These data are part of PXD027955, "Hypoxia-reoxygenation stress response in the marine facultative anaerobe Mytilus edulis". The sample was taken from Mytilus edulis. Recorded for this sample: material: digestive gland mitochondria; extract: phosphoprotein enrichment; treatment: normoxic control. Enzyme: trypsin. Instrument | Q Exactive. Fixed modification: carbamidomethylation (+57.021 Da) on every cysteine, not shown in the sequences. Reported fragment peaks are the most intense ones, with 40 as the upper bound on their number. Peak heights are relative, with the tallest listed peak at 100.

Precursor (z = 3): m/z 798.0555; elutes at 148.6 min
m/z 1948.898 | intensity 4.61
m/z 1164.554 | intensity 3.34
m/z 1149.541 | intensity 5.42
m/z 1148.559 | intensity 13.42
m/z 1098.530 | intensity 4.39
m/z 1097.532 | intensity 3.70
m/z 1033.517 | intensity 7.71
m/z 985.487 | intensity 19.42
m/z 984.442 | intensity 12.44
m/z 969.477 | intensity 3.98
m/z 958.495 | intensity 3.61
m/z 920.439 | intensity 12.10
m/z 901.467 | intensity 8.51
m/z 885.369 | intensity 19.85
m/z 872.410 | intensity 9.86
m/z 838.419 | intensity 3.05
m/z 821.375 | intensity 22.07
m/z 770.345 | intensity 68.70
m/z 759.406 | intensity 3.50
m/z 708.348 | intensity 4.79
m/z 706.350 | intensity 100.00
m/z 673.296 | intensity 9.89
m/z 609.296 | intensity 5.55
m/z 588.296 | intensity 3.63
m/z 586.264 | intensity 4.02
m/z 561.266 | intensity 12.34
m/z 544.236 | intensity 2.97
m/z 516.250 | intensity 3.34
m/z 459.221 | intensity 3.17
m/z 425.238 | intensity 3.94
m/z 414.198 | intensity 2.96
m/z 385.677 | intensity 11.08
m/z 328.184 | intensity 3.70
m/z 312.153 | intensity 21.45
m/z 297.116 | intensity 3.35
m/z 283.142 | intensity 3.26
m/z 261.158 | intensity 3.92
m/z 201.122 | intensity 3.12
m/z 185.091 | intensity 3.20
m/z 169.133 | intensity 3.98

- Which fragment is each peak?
  586.26 y4, 673.30 y5 +S, 770.35 y6 +P, 385.68 y6²⁺, 885.37 y7 +D, 984.44 y8 +V, 1097.53 y9 +L, 414.20 b4, 561.27 b5 +F, 872.41 b8 +PVD, 985.49 b9 +I, 1148.56 b10 +Y, 609.30 y5-CH4SO, 706.35 y6-CH4SO, 821.38 y7-CH4SO, 920.44 y8-CH4SO, 544.24 b5-NH3, 185.09 internal PS, 261.16 internal FL, 312.15 internal PVD, 328.18 internal VDI, 425.24 internal PVDI, 459.22 internal FPVD, 1098.53 y9 13C

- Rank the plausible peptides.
  * VAENFPVDIYFLVDPSYTM(+15.99)R (prob. 99%)

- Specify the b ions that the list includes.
  b4, b5, b8, b9 and b10.

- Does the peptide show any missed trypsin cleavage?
  No.